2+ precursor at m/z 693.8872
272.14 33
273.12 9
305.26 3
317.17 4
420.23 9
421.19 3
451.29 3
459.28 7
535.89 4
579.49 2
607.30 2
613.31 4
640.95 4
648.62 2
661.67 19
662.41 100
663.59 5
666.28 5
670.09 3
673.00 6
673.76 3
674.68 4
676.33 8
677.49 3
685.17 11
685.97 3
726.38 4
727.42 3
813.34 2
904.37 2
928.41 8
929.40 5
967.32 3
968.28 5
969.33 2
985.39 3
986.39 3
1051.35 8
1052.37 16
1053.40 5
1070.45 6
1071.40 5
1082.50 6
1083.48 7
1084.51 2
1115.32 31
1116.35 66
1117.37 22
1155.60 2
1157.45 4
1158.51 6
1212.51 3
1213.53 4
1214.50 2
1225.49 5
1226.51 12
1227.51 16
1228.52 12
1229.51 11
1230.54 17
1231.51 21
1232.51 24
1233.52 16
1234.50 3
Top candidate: (+304.21)-PGPGLSQEAAR
Match confidence: fairly high
Could also be: none in contention
Molecular formula: C53[13C]7H100N16[15N]2O19
Precursor error: +0.8 ppm
Explained intensity: 12%
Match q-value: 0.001
Species: Homo sapiens
Residues whose order the peaks leave open: P3-G4, S6-E8
Peak assignments:
- 317.17: y(3)
- 459.28: b(2)
- 613.31: b(4)
- 685.17: p-H2O(2+)
- 726.38: b(5)
- 928.41: y(9)
- 929.40: y(9) isotope
- 985.39: y(10)
- 1052.37: b(8)-H2O
- 1070.45: b(8)
- 1071.40: b(8) isotope
- 1212.51: b(10)

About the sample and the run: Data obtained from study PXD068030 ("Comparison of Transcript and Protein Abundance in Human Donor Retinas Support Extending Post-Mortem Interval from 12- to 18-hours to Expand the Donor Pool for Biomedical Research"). The sample comes from Homo sapiens. Sample conditions: material: retina (macular punch inferior to fovea); mixed in multiplex: post-mortem interval 12 h and 18 h, 7 donors; fraction: high pH fraction 20% acetonitrile. The sample was digested using trypsin. Spectra were acquired by CID fragmentation; the instrument was Orbitrap Eclipse. Low-resolution MS/MS; allow 0.5 m/z on fragment masses.